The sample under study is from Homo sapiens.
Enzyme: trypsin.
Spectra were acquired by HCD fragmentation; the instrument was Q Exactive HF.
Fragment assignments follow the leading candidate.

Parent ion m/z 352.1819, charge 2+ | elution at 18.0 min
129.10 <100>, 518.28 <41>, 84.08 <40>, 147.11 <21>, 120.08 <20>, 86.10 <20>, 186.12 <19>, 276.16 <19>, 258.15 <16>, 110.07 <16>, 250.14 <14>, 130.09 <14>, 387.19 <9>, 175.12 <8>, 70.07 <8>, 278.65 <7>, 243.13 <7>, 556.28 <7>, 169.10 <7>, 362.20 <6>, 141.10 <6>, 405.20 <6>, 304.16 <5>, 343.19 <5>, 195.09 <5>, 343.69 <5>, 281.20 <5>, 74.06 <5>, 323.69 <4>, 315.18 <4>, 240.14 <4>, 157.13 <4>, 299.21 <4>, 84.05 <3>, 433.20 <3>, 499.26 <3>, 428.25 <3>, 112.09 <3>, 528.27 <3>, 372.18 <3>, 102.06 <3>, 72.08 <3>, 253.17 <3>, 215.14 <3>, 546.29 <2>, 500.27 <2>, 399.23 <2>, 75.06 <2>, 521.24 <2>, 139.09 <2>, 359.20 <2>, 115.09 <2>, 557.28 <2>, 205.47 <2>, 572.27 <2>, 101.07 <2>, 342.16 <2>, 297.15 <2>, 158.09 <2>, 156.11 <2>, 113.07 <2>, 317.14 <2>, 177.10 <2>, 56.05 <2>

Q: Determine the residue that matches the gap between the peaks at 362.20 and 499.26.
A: The difference is 137.06, which corresponds to histidine (H), residue mass 137.06.

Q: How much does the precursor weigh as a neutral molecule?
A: The expression (m/z − 1.00728) × 2 evaluates to 702.349 Da.

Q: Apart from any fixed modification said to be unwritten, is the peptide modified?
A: Negative.

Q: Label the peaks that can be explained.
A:
84.08: immonium K-NH3
110.07: immonium H
120.08: immonium F
129.10: y1-H2O
130.09: y1-NH3
147.11: y1
177.10: a2
250.14: y5^2
278.65: y6^2
342.16: b3
362.20: y4
499.26: y5
556.28: y6

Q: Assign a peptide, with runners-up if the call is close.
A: FGHGSAK (prob. 98%)